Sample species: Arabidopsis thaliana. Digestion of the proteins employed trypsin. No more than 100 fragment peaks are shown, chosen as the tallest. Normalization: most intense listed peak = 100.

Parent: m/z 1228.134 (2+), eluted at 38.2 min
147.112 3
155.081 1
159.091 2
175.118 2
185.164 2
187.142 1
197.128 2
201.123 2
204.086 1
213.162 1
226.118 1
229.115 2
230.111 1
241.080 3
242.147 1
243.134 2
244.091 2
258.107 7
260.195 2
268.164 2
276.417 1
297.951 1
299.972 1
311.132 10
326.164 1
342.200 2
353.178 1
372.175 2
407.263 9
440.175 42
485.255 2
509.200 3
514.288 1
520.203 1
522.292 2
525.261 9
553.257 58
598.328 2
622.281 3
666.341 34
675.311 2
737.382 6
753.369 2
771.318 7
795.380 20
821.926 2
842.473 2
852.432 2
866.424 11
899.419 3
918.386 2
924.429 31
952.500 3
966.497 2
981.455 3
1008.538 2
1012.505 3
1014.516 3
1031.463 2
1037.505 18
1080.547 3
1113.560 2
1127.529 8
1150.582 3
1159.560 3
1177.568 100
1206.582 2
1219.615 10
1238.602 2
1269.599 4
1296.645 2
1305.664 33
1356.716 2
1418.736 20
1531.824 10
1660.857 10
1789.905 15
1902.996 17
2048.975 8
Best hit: [Gln->pyro-Glu]-QAQEIIEELLKPVDESQDFIK
P(correct): 99%
Mods: cyclisation to pyroglutamate on the N-terminus
Calculated mass: 2454.2530 Da
Explained intensity: 84%
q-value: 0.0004
Measured neutral mass: 2454.253 Da
Order not shown by the fragments: Q1-Q3, P12-V13, S16-Q17
Labelled peaks: 147.112 y1, 260.195 y2, 407.263 y3, 522.292 y4, 737.382 y6, 866.424 y7, 981.455 y8, 1177.568 y10, 1305.664 y11, 1418.736 y12, 1531.824 y13, 1660.857 y14, 1789.905 y15, 1902.996 y16, 1008.538 y17++, 311.132 b3, 440.175 b4, 553.257 b5, 666.341 b6, 795.380 b7, 924.429 b8, 1037.505 b9, 1150.582 b10, 2048.975 b18, 1159.560 y10-H2O, 821.926 y14-H2O++, 155.081 a2, 525.261 a5, 1219.615 parent-NH3++, 197.128 internal PV, 230.111 internal QE-CO, 243.134 internal EI, 244.091 internal QD, 258.107 internal QE, 372.175 internal IEE, 485.255 internal EIIE